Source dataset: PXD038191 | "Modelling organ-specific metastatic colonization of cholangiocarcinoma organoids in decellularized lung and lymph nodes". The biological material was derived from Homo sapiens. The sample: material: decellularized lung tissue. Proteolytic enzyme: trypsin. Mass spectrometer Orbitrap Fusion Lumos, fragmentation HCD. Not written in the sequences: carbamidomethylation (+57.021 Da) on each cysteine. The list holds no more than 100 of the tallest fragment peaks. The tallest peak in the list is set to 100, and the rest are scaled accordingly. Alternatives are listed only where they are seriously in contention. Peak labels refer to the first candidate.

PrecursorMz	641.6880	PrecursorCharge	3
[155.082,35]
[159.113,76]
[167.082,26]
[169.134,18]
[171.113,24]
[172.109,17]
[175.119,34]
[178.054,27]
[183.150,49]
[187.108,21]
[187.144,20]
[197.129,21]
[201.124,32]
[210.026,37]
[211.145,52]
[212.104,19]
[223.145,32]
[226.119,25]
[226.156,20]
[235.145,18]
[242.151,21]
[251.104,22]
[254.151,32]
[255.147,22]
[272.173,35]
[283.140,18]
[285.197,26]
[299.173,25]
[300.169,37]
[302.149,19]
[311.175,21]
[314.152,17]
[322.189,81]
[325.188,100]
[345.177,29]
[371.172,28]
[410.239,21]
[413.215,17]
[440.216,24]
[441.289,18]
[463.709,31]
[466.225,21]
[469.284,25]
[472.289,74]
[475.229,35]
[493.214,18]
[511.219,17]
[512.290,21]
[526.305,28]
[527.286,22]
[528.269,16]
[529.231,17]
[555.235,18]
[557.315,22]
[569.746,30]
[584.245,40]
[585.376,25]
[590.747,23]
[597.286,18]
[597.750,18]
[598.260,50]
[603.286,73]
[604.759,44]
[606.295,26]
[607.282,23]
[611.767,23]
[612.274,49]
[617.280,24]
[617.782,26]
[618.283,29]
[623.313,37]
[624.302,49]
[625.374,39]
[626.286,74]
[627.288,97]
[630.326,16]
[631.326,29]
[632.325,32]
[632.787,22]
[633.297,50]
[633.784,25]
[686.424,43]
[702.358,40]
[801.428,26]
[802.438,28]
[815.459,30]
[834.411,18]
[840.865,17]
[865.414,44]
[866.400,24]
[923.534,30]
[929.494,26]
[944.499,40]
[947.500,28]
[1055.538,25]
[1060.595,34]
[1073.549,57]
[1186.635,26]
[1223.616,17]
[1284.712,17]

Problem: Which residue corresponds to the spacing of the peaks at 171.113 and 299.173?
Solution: The gap is 128.060, which matches glutamine (Q), residue mass 128.059.

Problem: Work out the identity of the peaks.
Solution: 175.119: y1, 272.173: y2, 472.289: y4, 585.376: y5, 686.424: y6, 815.459: y7, 944.499: y8, 1073.549: y9, 1186.635: y10, 171.113: b2, 299.173: b3, 527.286: b5, 255.147: y2-NH3, 1055.538: y9-H2O, 528.269: y9-H2O^2

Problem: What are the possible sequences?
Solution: GLQLDLPLEEETLSLPR
P(correct): 99%

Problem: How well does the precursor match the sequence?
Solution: From the calculated m/z, 641.6860, an error of +3.2 ppm follows.

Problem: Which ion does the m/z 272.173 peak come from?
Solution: Peak at m/z 272.173, assigned y2: the last 2 residues (PR), charge 1+.

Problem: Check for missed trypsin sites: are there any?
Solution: Zero missed sites.

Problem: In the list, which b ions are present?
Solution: b2, b3 and b5.